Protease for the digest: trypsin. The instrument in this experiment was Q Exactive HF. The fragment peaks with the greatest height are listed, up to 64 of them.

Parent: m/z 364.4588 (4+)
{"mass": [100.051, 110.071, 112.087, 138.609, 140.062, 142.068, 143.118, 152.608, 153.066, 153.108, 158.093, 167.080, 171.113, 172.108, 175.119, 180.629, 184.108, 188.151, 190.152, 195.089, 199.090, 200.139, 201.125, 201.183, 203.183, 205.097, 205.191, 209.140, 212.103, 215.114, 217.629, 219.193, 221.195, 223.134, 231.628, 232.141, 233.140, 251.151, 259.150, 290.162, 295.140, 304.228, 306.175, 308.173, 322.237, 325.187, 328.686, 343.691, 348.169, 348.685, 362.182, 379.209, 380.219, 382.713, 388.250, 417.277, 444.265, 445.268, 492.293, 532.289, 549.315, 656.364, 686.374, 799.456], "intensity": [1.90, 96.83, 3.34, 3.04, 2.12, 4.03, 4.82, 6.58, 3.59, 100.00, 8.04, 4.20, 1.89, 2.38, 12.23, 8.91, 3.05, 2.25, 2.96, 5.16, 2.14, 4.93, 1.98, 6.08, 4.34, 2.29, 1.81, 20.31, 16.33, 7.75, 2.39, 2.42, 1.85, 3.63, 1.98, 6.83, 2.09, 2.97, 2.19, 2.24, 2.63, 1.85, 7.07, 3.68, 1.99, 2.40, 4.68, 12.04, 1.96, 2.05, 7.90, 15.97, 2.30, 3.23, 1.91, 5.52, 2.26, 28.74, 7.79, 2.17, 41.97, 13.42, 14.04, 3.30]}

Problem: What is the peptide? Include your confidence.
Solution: [iTRAQ8plex]-T[Dehydrated]GPNLHGLFGR (90%)

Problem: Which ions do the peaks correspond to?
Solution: H immonium (110.071), R-17 immonium (112.087), int GL-28 (143.118), y1-17 (158.093), int GL (171.113), y1 (175.119), int PN-28 (184.108), int HG (195.089), int FG (205.097), int PN (212.103), y2-17 (215.114), y2 (232.141), int LH (251.151), int LHG (308.173), int PNL (325.187), y6^2+ (343.691), y3-17 (362.182), y3 (379.209), b1 (388.250), a2 (417.277), b2 (445.268), y4 (492.293), y5-17 (532.289), y5 (549.315), b4 (656.364), y6 (686.374), y7 (799.456)

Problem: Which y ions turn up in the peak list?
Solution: y1, y2, y3, y4, y5, y6 and y7.

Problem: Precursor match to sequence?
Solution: The mass error is -2.5 ppm, as the calculated m/z is 364.4597.

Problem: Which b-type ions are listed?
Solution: b1, b2 and b4.

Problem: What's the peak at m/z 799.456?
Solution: Assignment for m/z 799.456: y7, i.e. the last 7 residues (LHGLFGR), charge 1+.